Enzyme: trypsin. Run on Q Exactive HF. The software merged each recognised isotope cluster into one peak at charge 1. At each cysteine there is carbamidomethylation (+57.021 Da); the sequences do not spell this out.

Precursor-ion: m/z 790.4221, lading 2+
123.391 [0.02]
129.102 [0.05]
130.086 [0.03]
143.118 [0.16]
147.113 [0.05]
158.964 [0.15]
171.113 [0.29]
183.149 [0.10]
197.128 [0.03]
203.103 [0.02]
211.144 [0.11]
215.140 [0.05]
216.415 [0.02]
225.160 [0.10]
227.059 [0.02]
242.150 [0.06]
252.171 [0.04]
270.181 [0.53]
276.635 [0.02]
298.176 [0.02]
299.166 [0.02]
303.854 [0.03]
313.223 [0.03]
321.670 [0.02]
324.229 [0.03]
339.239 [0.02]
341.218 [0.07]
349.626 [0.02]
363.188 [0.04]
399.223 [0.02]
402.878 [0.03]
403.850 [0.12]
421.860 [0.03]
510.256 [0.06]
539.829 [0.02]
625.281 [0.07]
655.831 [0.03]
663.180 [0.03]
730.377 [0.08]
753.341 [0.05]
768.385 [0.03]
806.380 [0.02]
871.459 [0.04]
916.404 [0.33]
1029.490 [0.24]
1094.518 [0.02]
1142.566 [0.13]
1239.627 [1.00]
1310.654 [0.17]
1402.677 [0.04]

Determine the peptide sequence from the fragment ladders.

Precursor m/z = 790.4221, charge = 2+, neutral mass = 1578.830 Da.

Reading the y ions from the C-terminus, with water plus a proton (19.018) as the start:
y1 147.113: +128.095 = K
y3 363.188: +216.075 = a gap, perhaps D + T, or E + S
y4 510.256: +147.068 = F
y5 625.281: +115.025 = D
y6 753.341: +128.060 = Q
y7 916.404: +163.063 = Y
y8 1029.490: +113.086 = L/I
y9 1142.566: +113.076 = L/I
y10 1239.627: +97.061 = P
y11 1310.654: +71.027 = A
Subtract the last y ion from the whole peptide (MH+): 269.18 = a gap, perhaps L/I + R

In the b series, reading runs from the N-terminus and begins at a proton (1.007):
b2 171.113: +170.106 = a gap, perhaps A + V, or G + L/I
b3 270.181: +99.068 = V
b4 341.218: +71.037 = A

From these steps alone: {170.106}VAPLLYQDF{216.075}K. Each L may be isoleucine.

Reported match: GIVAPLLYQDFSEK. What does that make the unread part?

- GI: calculated 170.106, observed 170.106
- SE: calculated 216.075, observed 216.075
Calculated mass 1578.829 Da; observed 1578.830 Da.

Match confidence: 0.99
Matched peaks: y1-H2O 129.10; y1-NH3 130.09; a2 143.12; y1 147.11; b2 171.11; int. PL-CO 183.15; int. PL 211.14; b3-H2O 252.17; b3 270.18; a4 313.22; int. PLL 324.23; b4 341.22; y3 363.19; y4 510.26; y5 625.28; y11²⁺ 655.83; int. PLLYQD 730.38; y6 753.34; y7 916.40; y8 1029.49; y9 1142.57; y10 1239.63; y11 1310.65